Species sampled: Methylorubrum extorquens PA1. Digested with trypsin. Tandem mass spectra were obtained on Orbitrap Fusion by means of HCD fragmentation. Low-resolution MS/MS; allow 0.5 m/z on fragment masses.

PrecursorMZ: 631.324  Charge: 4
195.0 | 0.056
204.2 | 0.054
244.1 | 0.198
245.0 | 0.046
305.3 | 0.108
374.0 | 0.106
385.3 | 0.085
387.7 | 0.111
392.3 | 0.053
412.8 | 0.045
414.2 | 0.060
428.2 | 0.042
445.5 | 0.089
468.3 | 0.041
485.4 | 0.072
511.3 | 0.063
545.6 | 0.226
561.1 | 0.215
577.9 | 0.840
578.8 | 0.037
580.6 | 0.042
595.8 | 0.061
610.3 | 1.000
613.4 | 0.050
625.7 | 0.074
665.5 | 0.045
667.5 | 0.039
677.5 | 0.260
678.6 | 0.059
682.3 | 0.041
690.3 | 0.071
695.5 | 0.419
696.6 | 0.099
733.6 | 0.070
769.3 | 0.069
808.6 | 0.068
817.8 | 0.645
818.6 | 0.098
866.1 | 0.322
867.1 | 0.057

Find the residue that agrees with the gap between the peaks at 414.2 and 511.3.
A gap of 97.1 fits proline (P), residue mass 97.1.

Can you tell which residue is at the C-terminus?
Arginine, written R.

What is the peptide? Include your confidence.
RQEPPSPPPASEEPSLPNRPSPR - 0.99

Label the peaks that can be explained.
610.3 [y17(3+)], 577.9 [y16(3+)], 817.8 [y15(2+)], 695.5 [b6], 866.1 [y16(2+)], 677.5 [b6-H2O], 545.6 [y15(3+)], 561.1 [y10(2+)], 387.7 [b7-H2O(2+)], 696.6 [b6 iso1], 445.5 [b8(2+)], 625.7 [y11(2+)], 733.6 [y13(2+)], 511.3 [b4], 414.2 [b3], 678.6 [b6-H2O iso1]

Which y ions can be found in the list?
y10, y11, y13, y15, y16 and y17.

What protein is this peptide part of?
Endolytic murein transglycosylase (mltG, A0A1P8QKY2), residues 5 to 27 (other genes whose proteins hold it: 1).

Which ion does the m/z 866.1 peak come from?
What appears at m/z 866.1 is y16(2+), namely the last 16 residues (PPASEEPSLPNRPSPR), charge 2+.